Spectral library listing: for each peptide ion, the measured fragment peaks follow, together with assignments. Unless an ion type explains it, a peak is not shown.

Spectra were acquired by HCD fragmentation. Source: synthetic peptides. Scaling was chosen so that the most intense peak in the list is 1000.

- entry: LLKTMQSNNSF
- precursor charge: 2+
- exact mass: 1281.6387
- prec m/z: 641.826
* 1169.56 82 <y10>
* 1117.57 143 <b10>
* 1100.55 84 <b10-NH3>
* 1056.48 684 <y9>
* 1039.45 271 <y9-NH3>
* 1030.54 376 <b9>
* 928.39 227 <y8>
* 916.49 205 <b8>
* 911.35 87 <y8-NH3>
* 802.45 154 <b7>
* 715.42 662 <b6>
* 696.29 271 <y6>
* 679.27 79 <y6-NH3>
* 678.28 95 <y6-H2O>
* 632.82 586 <precursor-H2O++>
* 587.36 250 <b5>
* 576.78 76 <y10-NH3++>
* 569.35 78 <b5-H2O>
* 568.24 264 <y5>
* 559.29 1000 <b10++>
* 551.21 117 <y5-NH3>
* 550.78 475 <b10-NH3++>
* 550.28 212 <b10-H2O++>
* 550.23 86 <y5-H2O>
* 520.23 85 <y9-NH3++>
* 515.77 218 <b9++>
* 507.26 110 <b9-NH3++>
* 489.25 79 <int. KTMQ>
* 481.20 86 <y4>
* 456.32 130 <b4>
* 403.16 141 <int. SNNS>
* 367.16 134 <y3>
* 355.27 122 <b3>
* 350.13 78 <y3-NH3>
* 253.12 555 <y2>
* 235.11 95 <y2-H2O>
* 227.18 469 <b2>
* 202.08 138 <int. SN>
* 199.18 757 <a2>
* 166.09 321 <y1>
* 120.08 235 <F immonium>
//
ID confidence: 99%

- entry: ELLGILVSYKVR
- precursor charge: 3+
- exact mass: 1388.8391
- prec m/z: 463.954
* 864.53 92 <y7>
* 751.45 174 <y6>
* 652.38 311 <y5>
* 630.90 15 <y11++>
* 574.36 351 <y10++>
* 565.35 67 <y4>
* 517.82 1000 <y9++>
* 508.31 13 <b5-H2O>
* 489.31 159 <y8++>
* 432.77 528 <y7++>
* 423.76 16 <y7-H2O++>
* 402.28 32 <y3>
* 397.28 26 <int. LLGI>
* 395.23 96 <b4-H2O>
* 383.24 110 <y10+++>
* 376.23 144 <y6++>
* 338.21 102 <b3-H2O>
* 326.69 79 <y5++>
* 284.20 181 <int. LLG>
* 274.19 22 <y2>
* 243.13 95 <b2>
* 227.18 30 <int. LL>
* 225.12 60 <b2-H2O>
* 215.14 273 <a2>
* 213.16 40 <int. LV>
* 199.18 31 <int. LL-CO>
* 185.17 67 <int. LV-CO>
* 175.12 26 <y1>
* 171.11 78 <int. LG>
* 143.12 79 <int. LG-CO>
//
ID confidence: 99%